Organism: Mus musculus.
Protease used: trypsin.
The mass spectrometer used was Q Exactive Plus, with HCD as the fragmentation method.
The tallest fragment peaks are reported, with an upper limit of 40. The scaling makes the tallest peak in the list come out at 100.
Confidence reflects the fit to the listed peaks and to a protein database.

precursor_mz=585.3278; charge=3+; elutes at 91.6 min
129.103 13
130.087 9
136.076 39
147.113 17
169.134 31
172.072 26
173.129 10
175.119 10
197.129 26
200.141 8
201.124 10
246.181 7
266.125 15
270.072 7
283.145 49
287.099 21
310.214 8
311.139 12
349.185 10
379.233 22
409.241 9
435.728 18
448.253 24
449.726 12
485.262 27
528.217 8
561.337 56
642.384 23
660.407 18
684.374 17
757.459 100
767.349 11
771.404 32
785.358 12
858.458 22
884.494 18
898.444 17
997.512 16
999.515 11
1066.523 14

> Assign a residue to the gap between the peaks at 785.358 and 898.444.
A difference of 113.086 is observed; it matches leucine or isoleucine (L/I), residue mass 113.084.

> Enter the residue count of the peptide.
16 residues in total.

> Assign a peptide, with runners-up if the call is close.
AGHFDKEIVPVLVSSR
Confidence in the match: near certain

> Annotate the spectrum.
175.119 → y_1
349.185 → y_3
448.253 → y_4
561.337 → y_5
660.407 → y_6
757.459 → y_7
379.233 → y_7²⁺
266.125 → b_3
528.217 → b_5
785.358 → b_7
898.444 → b_8
449.726 → b_8²⁺
997.512 → b_9
767.349 → b_7-H2O
169.134 → int VP-CO
197.129 → int VP
310.214 → int IVP
Further peaks fit a co-eluting peptide: NGDLSFQYVK [z=2] - y_1 147.113, b_2 172.072, y_2 246.181, b_3 287.099, y_5 684.374, y_6 771.404, y_7 884.494, y_8 999.515